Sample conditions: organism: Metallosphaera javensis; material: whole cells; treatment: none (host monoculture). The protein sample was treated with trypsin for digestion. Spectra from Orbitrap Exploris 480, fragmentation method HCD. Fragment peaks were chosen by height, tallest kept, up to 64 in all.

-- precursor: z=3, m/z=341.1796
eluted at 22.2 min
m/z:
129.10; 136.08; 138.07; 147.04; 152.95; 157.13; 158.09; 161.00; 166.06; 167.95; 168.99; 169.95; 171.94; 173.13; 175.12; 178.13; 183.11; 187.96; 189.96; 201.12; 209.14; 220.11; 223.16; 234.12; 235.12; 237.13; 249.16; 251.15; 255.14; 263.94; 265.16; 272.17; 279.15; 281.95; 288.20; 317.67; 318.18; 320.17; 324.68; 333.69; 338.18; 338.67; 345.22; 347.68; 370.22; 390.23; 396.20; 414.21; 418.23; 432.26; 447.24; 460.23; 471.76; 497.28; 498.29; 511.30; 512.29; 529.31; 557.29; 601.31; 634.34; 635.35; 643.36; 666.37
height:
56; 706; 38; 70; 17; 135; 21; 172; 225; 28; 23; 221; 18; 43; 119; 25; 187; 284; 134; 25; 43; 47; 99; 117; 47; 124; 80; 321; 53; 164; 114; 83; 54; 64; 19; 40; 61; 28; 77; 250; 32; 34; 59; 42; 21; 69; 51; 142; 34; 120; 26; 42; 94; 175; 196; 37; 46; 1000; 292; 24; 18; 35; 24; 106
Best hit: EVVHPGMPR
Estimated confidence: high
Chemical formula: C44H72N14O12S
Theoretical neutral mass: 1020.5175 Da
Error: -0.5 ppm
Bonds covered: 5 of 8
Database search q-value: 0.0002
Residues the ladder does not order: E1-V3, G6-M7
Assignments:
175.12: y1
272.17: y2
460.23: y4
557.29: y5
279.15: y5^2
347.68: y6^2
158.09: y1-NH3
255.14: y2-NH3
447.24: b4-H2O
601.31: b6-H2O
201.12: a2